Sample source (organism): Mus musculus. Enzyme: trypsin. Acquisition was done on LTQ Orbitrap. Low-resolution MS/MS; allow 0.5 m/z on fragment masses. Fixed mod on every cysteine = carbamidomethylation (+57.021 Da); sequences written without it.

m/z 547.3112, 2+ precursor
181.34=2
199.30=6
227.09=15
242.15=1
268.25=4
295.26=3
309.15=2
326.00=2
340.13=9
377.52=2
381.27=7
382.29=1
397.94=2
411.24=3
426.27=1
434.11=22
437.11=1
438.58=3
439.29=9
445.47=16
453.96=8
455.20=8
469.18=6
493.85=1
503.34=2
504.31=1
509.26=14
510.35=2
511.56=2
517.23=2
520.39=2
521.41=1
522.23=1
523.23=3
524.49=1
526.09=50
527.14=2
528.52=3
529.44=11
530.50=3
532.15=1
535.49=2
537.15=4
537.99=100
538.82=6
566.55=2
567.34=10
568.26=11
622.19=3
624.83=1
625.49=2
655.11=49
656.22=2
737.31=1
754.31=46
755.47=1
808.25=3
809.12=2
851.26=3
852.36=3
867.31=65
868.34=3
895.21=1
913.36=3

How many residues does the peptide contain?
9 residues in total.

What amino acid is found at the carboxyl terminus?
R, arginine.

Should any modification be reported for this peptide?
Yes, the following: a heavy SILAC label on R9.

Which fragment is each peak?
309.15: y2 | 469.18: y3 | 526.09: y4 | 655.11: y5 | 754.31: y6 | 867.31: y7 | 434.11: y7 2+ | 227.09: b2 | 340.13: b3 | 439.29: b4 | 568.26: b5 | 913.36: b8 | 411.24: a4 | 537.99: p-H2O 2+ | 527.14: y4 iso1 | 656.22: y5 iso1 | 755.47: y6 iso1 | 868.34: y7 iso1

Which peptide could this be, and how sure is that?
LIIVEGCQR(+6)
Match probability: 99%

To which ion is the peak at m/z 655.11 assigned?
The peak at m/z 655.11 comes from y5, that is, the last 5 residues (EGCQR), charge 1+.

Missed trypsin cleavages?
Zero missed sites.

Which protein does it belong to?
Sodium/potassium-transporting ATPase subunit alpha-1 (Atp1a1, Q8VDN2), residues 699 to 707 (other genes whose proteins hold it: 4).